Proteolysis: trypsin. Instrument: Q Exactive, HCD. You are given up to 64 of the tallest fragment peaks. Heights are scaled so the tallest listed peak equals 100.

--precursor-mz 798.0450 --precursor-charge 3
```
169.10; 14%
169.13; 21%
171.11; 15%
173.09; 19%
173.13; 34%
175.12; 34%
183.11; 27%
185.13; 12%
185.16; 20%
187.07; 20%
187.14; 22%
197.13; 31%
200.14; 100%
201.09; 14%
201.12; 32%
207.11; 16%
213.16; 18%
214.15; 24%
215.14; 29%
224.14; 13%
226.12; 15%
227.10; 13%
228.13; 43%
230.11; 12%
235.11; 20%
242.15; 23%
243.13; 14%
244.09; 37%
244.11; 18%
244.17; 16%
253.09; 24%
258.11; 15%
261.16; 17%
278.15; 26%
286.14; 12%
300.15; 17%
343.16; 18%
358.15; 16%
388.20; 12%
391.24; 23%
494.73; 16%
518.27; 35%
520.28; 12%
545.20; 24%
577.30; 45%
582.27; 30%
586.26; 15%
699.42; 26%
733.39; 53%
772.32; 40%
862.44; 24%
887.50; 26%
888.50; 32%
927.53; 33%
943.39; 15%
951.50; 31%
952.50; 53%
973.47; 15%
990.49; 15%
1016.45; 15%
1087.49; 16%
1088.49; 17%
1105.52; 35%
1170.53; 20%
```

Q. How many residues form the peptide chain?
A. Its length is 21 residues.

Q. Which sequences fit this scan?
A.
  NIYEHDPFATVDQEGVGELMK (secure)

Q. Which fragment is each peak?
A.
200.14 → a2
733.39 → y7
577.30 → y5
228.13 → b2
772.32 → b6
1105.52 → y10
278.15 → y2
545.20 → YEHD internal
862.44 → y8
391.24 → y3
1170.53 → b10-H2O
343.16 → VDQ internal
300.15 → GEL internal
1088.49 → y10-NH3
990.49 → y9
973.47 → y9-NH3
1016.45 → b8
520.28 → y4
286.14 → EGV internal

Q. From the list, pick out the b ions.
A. b2, b6 and b8.